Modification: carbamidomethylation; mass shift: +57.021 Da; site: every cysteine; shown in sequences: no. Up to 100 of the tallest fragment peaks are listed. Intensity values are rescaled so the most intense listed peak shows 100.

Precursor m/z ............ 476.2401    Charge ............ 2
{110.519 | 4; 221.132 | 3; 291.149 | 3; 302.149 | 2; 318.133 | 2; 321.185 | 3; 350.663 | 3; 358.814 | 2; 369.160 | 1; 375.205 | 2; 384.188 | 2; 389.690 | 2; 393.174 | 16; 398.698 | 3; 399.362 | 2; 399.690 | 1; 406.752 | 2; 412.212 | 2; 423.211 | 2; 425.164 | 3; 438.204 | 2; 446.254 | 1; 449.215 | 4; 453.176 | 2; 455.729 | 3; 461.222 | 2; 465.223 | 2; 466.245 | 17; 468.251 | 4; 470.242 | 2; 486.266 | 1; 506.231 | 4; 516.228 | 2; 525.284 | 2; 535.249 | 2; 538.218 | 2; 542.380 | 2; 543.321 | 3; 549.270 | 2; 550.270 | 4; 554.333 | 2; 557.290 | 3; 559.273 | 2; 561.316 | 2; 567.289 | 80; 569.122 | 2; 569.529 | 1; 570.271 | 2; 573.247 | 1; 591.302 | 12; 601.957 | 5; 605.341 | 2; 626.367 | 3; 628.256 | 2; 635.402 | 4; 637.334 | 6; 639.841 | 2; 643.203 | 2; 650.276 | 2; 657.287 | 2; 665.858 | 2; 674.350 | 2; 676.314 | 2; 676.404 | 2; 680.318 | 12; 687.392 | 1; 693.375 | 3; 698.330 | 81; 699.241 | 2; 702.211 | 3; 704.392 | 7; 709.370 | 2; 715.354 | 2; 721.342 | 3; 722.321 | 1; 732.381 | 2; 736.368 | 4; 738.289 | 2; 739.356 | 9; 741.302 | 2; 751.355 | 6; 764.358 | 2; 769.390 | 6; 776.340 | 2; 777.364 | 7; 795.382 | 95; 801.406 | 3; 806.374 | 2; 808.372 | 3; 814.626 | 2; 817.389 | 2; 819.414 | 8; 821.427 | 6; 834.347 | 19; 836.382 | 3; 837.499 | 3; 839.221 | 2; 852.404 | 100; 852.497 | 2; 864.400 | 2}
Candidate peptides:
  VGPMTFGSR: 99%
Chemical formula: C41H66N12O12S
Calculated monoisotopic mass: 950.4644 Da
Precursor mass error: +1.3 ppm
Intensity explained: 61%
Bond coverage: 6 of 8
Precursor neutral mass: 950.466 Da
Fragment assignments: y4 (466.245), y5 (567.289), y6 (698.330), y7 (795.382), y8 (852.404), b8 (777.364), y3-NH3 (302.149), y4-NH3 (449.215), y6-H2O (680.318), internal TFGS (393.174)

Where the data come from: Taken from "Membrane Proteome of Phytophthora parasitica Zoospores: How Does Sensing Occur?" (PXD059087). Sample: Phytophthora nicotianae. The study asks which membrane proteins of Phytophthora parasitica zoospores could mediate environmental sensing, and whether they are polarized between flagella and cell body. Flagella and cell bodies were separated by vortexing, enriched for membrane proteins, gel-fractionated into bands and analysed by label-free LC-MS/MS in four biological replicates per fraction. enzyme=trypsin. MS/MS acquired on timsTOF Pro.